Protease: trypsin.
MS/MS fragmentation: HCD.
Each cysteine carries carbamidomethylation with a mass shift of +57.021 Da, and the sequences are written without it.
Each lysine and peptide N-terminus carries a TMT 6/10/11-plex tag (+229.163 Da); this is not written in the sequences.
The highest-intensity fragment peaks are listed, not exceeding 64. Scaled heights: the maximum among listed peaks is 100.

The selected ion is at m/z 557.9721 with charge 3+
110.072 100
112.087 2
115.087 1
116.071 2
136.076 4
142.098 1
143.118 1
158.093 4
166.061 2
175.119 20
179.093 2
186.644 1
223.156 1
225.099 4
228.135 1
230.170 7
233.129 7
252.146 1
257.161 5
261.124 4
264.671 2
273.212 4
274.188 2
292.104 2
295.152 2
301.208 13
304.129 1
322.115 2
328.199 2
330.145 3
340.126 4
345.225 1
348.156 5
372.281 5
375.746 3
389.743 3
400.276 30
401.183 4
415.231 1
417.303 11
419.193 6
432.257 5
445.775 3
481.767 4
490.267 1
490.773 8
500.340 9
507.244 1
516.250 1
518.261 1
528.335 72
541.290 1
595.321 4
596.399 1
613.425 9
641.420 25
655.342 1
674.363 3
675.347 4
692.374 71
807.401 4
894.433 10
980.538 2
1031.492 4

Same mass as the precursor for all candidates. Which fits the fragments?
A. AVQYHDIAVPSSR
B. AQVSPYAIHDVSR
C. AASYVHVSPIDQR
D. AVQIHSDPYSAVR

D, that is, AVQIHSDPYSAVR. The matched b and y ions number 4 for A, 3 for B, 2 for C and 17 for D.

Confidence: 99%
Ions assigned: y1 175.12, y2 274.19, y3 345.23, y4 432.26, y5 595.32, y6 692.37, y7 807.40, y8 894.43, y9 1031.49, y9^2 516.25, b1 301.21, b2 400.28, b3 528.34, b4 641.42, b5^2 389.74, b7 980.54, b7^2 490.77, y1-NH3 158.09, y2-NH3 257.16, y3-NH3 328.20, y4-NH3 415.23, y6-H2O 674.36, y6-NH3 675.35, y9-H2O^2 507.24, b7-H2O^2 481.77, b10-H2O^2 655.34, a1 273.21, a2 372.28, a3 500.34, a4 613.43, int(HS) 225.10, int(VQ) 228.14, int(PY-CO) 233.13, int(PY) 261.12, int(HSD-H2O) 322.12, int(PYS-H2O) 330.15, int(HSD) 340.13, int(PYS) 348.16, int(PYSA) 419.19, int(PYSAV) 518.26, immonium H 110.07, immonium R-NH3 112.09, immonium Y 136.08, cleaved tag 230.17